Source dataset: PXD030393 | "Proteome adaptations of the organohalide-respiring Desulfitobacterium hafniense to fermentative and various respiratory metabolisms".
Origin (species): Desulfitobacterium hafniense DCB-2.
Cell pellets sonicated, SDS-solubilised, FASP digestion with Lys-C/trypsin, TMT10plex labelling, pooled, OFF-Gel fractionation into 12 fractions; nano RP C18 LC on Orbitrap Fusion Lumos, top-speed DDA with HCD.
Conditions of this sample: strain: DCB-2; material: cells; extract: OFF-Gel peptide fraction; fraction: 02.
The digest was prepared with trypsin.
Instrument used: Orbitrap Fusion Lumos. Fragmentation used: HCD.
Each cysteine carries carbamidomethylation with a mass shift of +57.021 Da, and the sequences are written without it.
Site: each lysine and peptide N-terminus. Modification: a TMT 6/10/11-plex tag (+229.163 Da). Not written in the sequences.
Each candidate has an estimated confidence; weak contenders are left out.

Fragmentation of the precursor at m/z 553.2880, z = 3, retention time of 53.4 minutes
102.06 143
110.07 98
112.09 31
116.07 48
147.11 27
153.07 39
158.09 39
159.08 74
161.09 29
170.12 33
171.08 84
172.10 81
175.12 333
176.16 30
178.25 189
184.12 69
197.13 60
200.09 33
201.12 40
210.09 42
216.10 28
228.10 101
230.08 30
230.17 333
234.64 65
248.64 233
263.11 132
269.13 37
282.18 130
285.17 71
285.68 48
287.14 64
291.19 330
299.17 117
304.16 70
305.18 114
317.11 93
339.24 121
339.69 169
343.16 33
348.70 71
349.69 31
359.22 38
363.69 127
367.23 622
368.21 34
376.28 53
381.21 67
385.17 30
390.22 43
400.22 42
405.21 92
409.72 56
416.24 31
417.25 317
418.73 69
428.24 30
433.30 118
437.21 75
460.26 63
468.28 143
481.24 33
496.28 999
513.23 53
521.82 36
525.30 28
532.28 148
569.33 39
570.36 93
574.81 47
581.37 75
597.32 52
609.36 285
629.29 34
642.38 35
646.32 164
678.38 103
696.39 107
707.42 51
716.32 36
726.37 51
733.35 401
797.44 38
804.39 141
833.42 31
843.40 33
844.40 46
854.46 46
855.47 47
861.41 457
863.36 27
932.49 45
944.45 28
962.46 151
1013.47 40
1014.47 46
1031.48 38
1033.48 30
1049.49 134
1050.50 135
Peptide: HEISTGASNDLER (high, 99%)
Formula: C65[13C]4H113N20[15N]O26 | Mass error: +9.1 ppm | Explained intensity: 68% | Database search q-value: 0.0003 | Protein's organism: Desulfitobacterium hafniense | Measured neutral mass: 1656.842 Da | Order not fixed by the main ion series: none
Matched peaks: 175.12: y1, 304.16: y2, 417.25: y3, 532.28: y4, 646.32: y5, 733.35: y6, 804.39: y7, 861.41: y8, 962.46: y9, 1049.49: y10, 367.23: b1, 184.12: b1++, 496.28: b2, 248.64: b2++, 609.36: b3, 305.18: b3++, 696.39: b4, 348.70: b4++, 797.44: b5, 854.46: b6, 158.09: y1-NH3, 287.14: y2-NH3, 400.22: y3-NH3, 629.29: y5-NH3, 716.32: y6-NH3, 843.40: y8-H2O, 944.45: y9-H2O, 1031.48: y10-H2O, 678.38: b4-H2O, 339.69: b4-H2O++, 390.22: b5-H2O++, 418.73: b6-H2O++, 339.24: a1, 468.28: a2, 581.37: a3, 159.08: internal TG, 201.12: internal IS, 216.10: internal GAS, 230.08: internal ND, 317.11: internal SND, 343.16: internal NDL, 102.06: E immonium, 110.07: H immonium, 112.09: R-NH3 immonium, 230.17: cleaved tag, 855.47: b6 iso1, 1050.50: y10 iso1